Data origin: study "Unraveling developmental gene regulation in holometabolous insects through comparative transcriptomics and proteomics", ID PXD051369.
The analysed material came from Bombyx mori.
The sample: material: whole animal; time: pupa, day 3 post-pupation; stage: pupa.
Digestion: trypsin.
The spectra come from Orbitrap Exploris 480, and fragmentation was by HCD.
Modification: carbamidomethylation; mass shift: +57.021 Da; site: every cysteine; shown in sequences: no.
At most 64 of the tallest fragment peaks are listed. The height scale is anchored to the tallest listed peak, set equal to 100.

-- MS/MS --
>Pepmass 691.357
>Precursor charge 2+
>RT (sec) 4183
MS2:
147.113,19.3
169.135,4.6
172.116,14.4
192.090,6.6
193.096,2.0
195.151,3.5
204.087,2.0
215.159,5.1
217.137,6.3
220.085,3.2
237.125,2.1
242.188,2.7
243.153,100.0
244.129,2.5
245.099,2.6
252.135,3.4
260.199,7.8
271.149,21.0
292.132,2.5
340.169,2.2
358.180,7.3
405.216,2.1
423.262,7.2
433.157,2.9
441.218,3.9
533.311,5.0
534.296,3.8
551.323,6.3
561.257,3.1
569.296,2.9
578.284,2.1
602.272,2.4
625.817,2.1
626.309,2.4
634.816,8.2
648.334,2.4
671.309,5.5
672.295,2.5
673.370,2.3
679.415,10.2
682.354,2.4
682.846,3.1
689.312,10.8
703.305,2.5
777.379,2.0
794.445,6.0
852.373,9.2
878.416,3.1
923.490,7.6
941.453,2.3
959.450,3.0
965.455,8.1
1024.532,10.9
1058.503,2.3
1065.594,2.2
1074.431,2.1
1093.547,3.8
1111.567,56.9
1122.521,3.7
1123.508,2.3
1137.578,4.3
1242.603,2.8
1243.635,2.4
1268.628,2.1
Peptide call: (+26.02)-IMSTEDKQYLK
Estimated confidence: 25%
Other contenders: none
Observed mass: 1380.699 Da
Ion assignments:
y1 147.113
y2-H2O 242.188
a2 243.153
DK internal 244.129
y2 260.199
b2 271.149
QY internal 292.132
b3-H2O 340.169
b3 358.180
QYL internal 405.216
y3 423.262
STED internal 433.157
b4-H2O 441.218
y4-H2O 533.311
y4-NH3 534.296
y4 551.323
y5 679.415
precursor-H2O(2+) 682.354
precursor-NH3(2+) 682.846
b6 703.305
y6 794.445
y7 923.490
b8-H2O 941.453
b8 959.450
y8 1024.532
y9-H2O 1093.547
y9 1111.567
b9 1122.521
y10 1242.603